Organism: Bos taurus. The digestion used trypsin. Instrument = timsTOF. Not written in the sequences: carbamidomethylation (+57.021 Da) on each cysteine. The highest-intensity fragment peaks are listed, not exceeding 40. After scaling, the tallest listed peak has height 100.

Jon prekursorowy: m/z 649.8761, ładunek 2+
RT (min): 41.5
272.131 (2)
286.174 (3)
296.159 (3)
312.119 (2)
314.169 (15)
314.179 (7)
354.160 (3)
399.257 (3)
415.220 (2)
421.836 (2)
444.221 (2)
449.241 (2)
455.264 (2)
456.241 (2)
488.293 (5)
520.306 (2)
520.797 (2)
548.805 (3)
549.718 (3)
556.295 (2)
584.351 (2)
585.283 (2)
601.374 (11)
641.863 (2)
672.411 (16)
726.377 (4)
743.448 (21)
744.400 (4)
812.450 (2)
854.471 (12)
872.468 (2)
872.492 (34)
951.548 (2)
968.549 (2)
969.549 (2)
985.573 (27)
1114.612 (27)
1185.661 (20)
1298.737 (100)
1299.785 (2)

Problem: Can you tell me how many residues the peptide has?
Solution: Its length is 12 residues.

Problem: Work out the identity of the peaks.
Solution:
ion	m/z
p	1298.737
y8	872.492
y9	985.573
y10	1114.612
y7	743.448
y11	1185.661
y6	672.411
b3	314.169
y8-H2O	854.471
y5	601.374
y3-H2O	314.179
y4	488.293
b3-H2O	296.159
y10-H2O^2	548.805
a3	286.174
b5	556.295
y5-NH3	584.351
y9-NH3	968.549

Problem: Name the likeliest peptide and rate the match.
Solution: LAELEAALRNAK [very high, 99%]

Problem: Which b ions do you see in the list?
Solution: b3 and b5.